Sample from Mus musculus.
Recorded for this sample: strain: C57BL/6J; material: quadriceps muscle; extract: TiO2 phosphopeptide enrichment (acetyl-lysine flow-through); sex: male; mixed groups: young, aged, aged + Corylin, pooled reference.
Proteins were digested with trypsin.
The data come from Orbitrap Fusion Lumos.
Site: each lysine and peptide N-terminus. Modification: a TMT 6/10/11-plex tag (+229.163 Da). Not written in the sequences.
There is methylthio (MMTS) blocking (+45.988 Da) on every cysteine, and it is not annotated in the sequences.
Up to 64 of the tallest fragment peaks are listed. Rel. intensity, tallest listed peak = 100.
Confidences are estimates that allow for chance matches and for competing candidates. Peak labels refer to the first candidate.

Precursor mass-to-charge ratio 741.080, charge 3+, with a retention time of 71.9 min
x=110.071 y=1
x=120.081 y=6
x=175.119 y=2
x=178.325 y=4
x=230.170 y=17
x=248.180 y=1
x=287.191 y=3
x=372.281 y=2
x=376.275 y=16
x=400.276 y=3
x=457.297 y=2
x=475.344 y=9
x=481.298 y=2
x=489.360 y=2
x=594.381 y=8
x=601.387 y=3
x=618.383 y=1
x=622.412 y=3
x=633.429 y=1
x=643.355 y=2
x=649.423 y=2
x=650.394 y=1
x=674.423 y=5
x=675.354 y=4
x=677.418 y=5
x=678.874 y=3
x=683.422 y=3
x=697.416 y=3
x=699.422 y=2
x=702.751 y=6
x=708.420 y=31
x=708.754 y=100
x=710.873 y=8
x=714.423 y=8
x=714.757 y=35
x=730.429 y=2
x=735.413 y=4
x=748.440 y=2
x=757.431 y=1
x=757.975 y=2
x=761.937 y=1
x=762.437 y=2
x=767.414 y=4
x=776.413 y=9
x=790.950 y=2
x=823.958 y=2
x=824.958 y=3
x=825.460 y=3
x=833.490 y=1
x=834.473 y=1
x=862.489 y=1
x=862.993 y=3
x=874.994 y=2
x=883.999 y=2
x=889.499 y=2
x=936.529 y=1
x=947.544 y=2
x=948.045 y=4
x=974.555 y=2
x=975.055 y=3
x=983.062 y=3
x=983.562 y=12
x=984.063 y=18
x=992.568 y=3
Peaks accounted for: y1 +K (376.275), y2 +V (475.344), b1 +G (287.191), b2 +I (400.276), b3 +G (457.297), b6 +FGD (776.413), b7 +I (889.499), b9++ +FK (697.416), b10++ +E (761.937), y4-H3PO4 (601.387), y5-H3PO4 (730.429), y8-H3PO4++ (674.423), y12-H3PO4++ (862.489), b12-H3PO4++ (824.958), a2 (372.281), precursor-H3PO4+++ (708.420), immonium F (120.081), whole tag (230.170), b10++ isotope (762.437), b12-H3PO4++ isotope (825.460)
Interpretation: GIGFGDIFKEGS(ph)VK, probability 0.99
Modified residues: phosphorylation on S12
Calculated monoisotopic mass: 2220.2164 Da
Explained intensity: 30%
From protein: CD2-associated protein (Cd2ap, Q9JLQ0)
Protein's organism: Mus musculus
Order taken from the database: F4-D6, F8-K9, G11-S12